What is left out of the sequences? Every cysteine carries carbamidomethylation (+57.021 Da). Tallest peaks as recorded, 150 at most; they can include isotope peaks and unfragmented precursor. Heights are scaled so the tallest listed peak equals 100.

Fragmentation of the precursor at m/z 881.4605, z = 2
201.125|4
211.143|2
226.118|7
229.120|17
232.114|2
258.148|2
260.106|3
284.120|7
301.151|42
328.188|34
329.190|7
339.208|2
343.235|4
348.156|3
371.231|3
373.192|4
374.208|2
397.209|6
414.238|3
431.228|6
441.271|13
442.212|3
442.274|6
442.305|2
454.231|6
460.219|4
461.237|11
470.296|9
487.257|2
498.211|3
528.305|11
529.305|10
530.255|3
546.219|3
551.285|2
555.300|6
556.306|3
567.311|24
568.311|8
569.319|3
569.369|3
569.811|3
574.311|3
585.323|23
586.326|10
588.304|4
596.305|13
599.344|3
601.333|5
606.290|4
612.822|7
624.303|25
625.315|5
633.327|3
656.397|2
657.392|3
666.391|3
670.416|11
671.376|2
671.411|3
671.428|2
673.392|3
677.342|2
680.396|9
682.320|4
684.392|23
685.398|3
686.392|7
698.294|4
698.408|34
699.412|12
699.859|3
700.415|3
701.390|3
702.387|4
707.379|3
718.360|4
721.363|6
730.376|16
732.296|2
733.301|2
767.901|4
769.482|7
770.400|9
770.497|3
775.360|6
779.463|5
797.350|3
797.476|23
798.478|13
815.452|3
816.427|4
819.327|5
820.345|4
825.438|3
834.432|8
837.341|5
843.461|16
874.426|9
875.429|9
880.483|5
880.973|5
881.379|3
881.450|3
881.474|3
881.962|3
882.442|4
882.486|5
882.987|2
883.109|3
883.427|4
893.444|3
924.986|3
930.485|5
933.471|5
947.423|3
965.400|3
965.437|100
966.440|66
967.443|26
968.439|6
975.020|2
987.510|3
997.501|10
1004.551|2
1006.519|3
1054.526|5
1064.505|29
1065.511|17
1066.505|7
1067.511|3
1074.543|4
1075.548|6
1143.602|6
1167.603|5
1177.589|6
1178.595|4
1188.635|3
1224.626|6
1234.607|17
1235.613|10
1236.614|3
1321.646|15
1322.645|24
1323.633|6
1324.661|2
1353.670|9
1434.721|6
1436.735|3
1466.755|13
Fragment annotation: y(5) (682.320), y(6) (797.350), y(8) (965.437), y(9) (1064.505), y(10) (1177.589), y(11) (1234.607), y(12) (1321.646), y(13) (1434.721), b(2) (229.120), b(3) (328.188), b(4) (441.271), b(5) (528.305), b(6) (585.323), b(7) (698.408), b(8) (797.476), y(8)-H2O (947.423), b(6)-H2O (567.311), b(7)-H2O (680.396), b(8)-H2O (779.463), b(13)-H2O (1324.661), a(2) (201.125), a(7) (670.416), a(8) (769.482), internal ISGL (371.231), internal PADDF (546.219), internal PADDFW (732.296), b(3) isotope (329.190), b(4) isotope (442.274), b(6)-H2O isotope (568.311), b(6)-H2O 2nd isotope (569.319), b(6) isotope (586.326), b(7) isotope (699.412), b(7) 2nd isotope (700.415), b(8) isotope (798.478), y(8) isotope (966.440), y(8) 2nd isotope (967.443), y(8) 3rd isotope (968.439), y(9) isotope (1065.511), y(9) 2nd isotope (1066.505), y(9) 3rd isotope (1067.511), y(10) isotope (1178.595), y(11) isotope (1235.613), y(11) 2nd isotope (1236.614)
Shortlist:
* DLVISGLVPADDFWSK, probability 0.99
PTMs: none
Molecular formula: C82H124N18O25
Calculated mass: 1760.8985 Da
Error: +4.5 ppm
Intensity explained: 51%

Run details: The sample was taken from Adineta vaga. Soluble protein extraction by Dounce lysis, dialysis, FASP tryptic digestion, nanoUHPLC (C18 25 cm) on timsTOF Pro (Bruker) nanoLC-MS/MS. Enzyme: trypsin. Run on timsTOF Pro.